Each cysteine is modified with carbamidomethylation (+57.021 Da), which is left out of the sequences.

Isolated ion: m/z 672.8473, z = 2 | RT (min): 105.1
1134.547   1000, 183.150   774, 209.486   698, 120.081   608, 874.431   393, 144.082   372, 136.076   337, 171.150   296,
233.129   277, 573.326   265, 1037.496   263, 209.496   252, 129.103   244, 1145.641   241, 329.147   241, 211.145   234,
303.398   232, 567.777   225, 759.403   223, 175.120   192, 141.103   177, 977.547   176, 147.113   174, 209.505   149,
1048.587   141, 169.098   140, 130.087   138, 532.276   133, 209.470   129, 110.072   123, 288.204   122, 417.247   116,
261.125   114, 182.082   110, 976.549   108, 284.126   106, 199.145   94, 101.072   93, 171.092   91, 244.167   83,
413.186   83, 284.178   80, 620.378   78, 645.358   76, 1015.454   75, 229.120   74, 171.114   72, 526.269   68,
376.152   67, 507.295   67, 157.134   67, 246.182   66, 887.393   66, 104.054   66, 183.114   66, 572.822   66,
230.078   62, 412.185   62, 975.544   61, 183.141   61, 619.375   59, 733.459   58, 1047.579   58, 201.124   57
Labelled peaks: y1 +R = 175.120, y2 +L = 288.204, y3 +E = 417.247, y4 +D = 532.276, y5 +L = 645.358, y6 +N = 759.403, y7 +D = 874.431, y8 +Y = 1037.496, y9 +P = 1134.547, y9++ = 567.777, b2 +PL = 211.145, a2 = 183.150, PYD internal = 376.152, immonium Y = 136.076
Possible peptides:
1. PLPYDNLDELR (0.99)
Mods: none
Elemental formula: C60H93N15O20
Calculated mass: 1343.6721 Da
Cleavages seen: 9 of 10
Observed mass: 1343.680 Da
Stretches of unproven order: P1-L2

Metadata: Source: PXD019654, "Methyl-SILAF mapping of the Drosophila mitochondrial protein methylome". The sample analysed here came from Drosophila melanogaster. Enzyme: trypsin. Method used for fragmentation: HCD.